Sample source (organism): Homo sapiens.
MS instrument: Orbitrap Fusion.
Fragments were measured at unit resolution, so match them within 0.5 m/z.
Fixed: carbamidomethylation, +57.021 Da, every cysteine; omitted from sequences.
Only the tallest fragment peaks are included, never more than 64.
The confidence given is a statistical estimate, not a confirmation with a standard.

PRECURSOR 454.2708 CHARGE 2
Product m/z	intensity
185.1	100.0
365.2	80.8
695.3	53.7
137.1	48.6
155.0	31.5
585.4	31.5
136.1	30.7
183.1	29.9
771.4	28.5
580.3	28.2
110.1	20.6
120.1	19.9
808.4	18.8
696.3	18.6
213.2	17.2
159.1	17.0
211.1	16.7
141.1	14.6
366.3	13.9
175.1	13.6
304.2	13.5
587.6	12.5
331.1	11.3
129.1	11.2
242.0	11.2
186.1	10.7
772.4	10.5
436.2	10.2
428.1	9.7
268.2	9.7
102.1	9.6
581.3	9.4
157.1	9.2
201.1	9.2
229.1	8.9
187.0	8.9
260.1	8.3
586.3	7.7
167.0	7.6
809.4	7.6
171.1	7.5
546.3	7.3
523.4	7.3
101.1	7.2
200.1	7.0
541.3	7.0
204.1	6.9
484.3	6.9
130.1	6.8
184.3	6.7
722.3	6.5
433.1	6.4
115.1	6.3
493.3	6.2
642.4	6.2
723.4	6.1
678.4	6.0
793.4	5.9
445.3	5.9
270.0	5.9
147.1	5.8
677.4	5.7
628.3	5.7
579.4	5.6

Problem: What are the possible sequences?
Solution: VLDSGAPIK(+8)
Confidence: 0.99

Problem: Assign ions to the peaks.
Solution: y1-H2O = 137.1, y1 = 155.0, a2 = 185.1, b2 = 213.2, y2 = 268.2, y3 = 365.2, y3 isotope = 366.3, y4 = 436.2, parent-H2O++ = 445.3, y5 = 493.3, y6 = 580.3, y6 isotope = 581.3, y7-H2O = 677.4, y7-NH3 = 678.4, y7 = 695.3, y7 isotope = 696.3, y8 = 808.4, y8 isotope = 809.4